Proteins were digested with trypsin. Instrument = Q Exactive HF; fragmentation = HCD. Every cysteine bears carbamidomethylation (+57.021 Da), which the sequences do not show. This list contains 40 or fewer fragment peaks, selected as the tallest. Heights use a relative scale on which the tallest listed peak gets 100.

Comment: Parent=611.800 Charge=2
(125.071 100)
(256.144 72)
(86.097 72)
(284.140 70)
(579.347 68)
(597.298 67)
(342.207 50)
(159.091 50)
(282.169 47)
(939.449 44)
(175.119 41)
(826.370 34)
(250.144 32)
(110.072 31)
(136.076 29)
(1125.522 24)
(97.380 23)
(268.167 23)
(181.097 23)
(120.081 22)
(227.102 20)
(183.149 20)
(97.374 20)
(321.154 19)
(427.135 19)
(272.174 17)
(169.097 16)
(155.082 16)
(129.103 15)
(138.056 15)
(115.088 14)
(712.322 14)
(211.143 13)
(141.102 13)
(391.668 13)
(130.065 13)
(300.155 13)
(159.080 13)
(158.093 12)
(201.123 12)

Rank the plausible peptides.
PWLNDGTTYR (99%)

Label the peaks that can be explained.
175.119 → y1+
597.298 → y5+
712.322 → y6+
826.370 → y7+
939.449 → y8+
1125.522 → y9+
284.140 → b2+
158.093 → y1-NH3+
321.154 → y2-NH3+
256.144 → a2+
86.097 → imm L/I
136.076 → imm Y
159.091 → imm W